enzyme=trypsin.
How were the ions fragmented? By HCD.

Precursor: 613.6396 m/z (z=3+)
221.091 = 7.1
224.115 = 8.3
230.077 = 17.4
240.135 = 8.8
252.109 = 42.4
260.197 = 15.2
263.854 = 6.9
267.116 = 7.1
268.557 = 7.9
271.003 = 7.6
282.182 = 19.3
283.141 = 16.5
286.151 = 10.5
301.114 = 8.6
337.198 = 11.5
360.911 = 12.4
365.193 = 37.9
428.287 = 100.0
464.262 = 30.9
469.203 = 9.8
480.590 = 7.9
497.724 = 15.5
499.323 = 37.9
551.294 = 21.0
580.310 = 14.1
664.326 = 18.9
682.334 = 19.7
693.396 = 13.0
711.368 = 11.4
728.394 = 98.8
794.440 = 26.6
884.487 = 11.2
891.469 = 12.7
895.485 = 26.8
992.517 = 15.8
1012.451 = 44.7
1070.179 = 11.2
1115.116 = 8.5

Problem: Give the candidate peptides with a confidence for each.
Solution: GGHIVSMTGDGVNDAPALK, 99%

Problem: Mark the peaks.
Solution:
260.197 → y2
428.287 → y4
499.323 → y5
728.394 → y7
884.487 → y9
252.109 → b3
365.193 → b4
464.262 → b5
551.294 → b6
682.334 → b7
1012.451 → b11
711.368 → y7-NH3
664.326 → b7-H2O
497.724 → b11-H2O++
224.115 → a3
337.198 → a4
230.077 → internal ND
240.135 → internal APA
282.182 → internal PAL
301.114 → internal NDA

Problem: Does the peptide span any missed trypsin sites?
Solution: There are none.

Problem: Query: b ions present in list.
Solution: b3, b4, b5, b6, b7 and b11.